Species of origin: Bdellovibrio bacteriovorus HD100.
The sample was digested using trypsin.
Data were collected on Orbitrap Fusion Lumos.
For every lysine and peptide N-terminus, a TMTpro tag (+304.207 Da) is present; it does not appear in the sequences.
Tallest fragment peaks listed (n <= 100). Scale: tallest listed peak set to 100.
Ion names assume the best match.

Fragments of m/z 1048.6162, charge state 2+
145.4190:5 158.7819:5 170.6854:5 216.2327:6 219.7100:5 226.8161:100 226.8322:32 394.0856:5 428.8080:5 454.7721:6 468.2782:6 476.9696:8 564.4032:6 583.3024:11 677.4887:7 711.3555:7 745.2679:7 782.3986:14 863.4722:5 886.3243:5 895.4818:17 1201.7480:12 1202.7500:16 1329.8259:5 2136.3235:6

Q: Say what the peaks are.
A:
y2	564.4032
y3	677.4887
y8	1201.7480
b1	468.2782
b2	583.3024
b3	711.3555
b4	782.3986
b5	895.4818
y8 M+1	1202.7500

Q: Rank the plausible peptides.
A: YDQAIPALQDILK
Probability correct: 0.99

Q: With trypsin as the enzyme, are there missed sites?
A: Zero.

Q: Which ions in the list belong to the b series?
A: b1, b2, b3, b4 and b5.

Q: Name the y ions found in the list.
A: y2, y3 and y8.